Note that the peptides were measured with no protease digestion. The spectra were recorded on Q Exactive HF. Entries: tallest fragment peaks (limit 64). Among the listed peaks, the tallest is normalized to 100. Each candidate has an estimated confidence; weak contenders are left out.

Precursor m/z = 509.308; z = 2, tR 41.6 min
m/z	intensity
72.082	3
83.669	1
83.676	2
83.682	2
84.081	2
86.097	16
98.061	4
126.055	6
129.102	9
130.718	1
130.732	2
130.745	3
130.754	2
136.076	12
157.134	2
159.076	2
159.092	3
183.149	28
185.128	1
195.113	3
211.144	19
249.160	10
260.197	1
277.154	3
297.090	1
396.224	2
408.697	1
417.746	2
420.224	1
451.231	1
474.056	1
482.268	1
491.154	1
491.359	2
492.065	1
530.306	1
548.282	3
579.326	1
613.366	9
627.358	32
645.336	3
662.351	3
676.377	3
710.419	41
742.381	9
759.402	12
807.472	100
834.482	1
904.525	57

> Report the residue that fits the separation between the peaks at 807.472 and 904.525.
That is a gap of 97.053, so it matches proline (P) (residue mass 97.053).

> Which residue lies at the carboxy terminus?
L/I, leucine or isoleucine.

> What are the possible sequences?
LPPPPQQKI - 99%

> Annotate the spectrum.
84.081: imm. K-NH3
86.097: imm. L/I
183.149: a_2
195.113: int PP
211.144: b_2
260.197: y_2
420.224: int PPPQ
451.231: int PPQQ
482.268: int PQQK
548.282: int PPPQQ
579.326: int PPQQK
613.366: y_5
645.336: int PPPPQQ
676.377: int PPPQQK
710.419: y_6
807.472: y_7
904.525: y_8

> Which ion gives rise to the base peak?
The ion y_7 accounts for m/z 807.472: the last 7 residues (PPPQQKI), charge 1+.

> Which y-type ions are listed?
y2, y5, y6, y7 and y8.

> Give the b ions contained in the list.
b2.

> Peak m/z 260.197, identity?
m/z 260.197, ion y_2, the last 2 residues (KI), charge 1+.